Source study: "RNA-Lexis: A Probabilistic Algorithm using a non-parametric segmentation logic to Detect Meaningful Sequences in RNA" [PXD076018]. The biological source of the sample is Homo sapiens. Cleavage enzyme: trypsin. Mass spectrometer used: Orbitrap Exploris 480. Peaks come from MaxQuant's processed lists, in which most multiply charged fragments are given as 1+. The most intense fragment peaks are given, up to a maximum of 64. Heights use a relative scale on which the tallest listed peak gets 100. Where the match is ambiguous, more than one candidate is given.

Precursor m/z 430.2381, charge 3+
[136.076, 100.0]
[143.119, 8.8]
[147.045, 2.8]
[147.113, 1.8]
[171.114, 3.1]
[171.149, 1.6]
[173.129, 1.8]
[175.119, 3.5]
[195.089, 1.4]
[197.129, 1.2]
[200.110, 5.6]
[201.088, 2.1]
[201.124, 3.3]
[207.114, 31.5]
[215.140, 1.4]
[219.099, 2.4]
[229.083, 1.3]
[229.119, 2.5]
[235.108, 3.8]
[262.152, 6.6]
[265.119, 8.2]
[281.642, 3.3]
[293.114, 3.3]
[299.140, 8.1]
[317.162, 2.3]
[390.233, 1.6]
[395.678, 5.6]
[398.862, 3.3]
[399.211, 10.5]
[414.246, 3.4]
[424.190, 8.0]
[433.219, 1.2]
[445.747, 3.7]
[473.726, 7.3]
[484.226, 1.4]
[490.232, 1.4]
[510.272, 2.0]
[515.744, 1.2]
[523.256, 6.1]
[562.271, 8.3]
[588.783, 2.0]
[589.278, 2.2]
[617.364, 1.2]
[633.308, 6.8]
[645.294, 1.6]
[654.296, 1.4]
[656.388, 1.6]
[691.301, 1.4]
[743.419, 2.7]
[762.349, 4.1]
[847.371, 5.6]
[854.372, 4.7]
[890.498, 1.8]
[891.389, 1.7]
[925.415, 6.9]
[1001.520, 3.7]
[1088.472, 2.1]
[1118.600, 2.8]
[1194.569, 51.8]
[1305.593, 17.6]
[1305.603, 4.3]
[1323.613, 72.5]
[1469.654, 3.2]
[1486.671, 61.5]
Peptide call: GIVEFSGK(+57.02)PAAR - tentative
Fragment ions:
143.119	a2
1001.520	y9-18
445.747	y8^2
175.119	y1
414.246	y4
171.114	b2
1118.600	y10
743.419	y7
510.272	y9^2
890.498	y8
656.388	y6